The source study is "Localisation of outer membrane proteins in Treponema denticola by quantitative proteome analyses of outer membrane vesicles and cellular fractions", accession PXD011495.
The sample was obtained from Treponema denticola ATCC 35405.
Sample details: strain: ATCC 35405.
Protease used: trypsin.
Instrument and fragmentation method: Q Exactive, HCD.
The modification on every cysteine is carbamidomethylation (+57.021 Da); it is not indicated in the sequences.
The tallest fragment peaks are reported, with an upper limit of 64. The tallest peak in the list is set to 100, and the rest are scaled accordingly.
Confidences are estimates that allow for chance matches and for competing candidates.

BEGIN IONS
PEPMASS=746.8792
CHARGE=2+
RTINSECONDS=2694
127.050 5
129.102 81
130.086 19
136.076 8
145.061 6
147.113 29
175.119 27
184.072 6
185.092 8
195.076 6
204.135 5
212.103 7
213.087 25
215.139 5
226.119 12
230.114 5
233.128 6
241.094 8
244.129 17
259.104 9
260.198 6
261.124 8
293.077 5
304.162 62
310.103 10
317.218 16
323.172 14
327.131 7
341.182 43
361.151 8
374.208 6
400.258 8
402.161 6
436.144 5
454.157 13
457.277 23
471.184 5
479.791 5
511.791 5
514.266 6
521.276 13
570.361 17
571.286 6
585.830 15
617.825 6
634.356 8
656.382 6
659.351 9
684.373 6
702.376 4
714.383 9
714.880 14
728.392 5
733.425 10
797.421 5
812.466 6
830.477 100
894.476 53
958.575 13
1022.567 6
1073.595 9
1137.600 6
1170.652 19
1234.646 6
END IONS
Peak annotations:
| m/z | ion |
|---|---|
| 127.050 | b2-H2O |
| 129.102 | y1-H2O |
| 130.086 | y1-NH3 |
| 136.076 | imm Y |
| 145.061 | b2 |
| 147.113 | y1 |
| 241.094 | b3-H2O |
| 259.104 | b3 |
| 260.198 | y2 |
| 317.218 | y3 |
| 327.131 | int. NPD |
| 341.182 | int. PDK |
| 374.208 | int. PYL |
| 400.258 | y4-CH4SO |
| 454.157 | b5-NH3 |
| 457.277 | y5-CH4SO |
| 471.184 | b5 |
| 479.791 | y9-CH4SO^2 |
| 511.791 | y9^2 |
| 521.276 | y5 |
| 570.361 | y6-CH4SO |
| 585.830 | y11-CH4SO^2 |
| 617.825 | y11^2 |
| 634.356 | y6 |
| 714.383 | int. PDKPYL |
| 714.880 | precursor-CH4SO^2 |
| 733.425 | y7-CH4SO |
| 797.421 | y7 |
| 830.477 | y8-CH4SO |
| 894.476 | y8 |
| 958.575 | y9-CH4SO |
| 1022.567 | y9 |
| 1073.595 | y10-CH4SO |
| 1137.600 | y10 |
| 1170.652 | y11-CH4SO |
| 1234.646 | y11 |
Best hit: GSNPDKPYLGM(ox)GLK (firm)
Molecular formula: C65H105N17O21S | Monoisotopic mass: 1491.7392 Da | Mass error: +3.1 ppm | Bonds covered: 11 of 13 | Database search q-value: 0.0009 | Organism: Treponema denticola | Observed mass: 1491.744 Da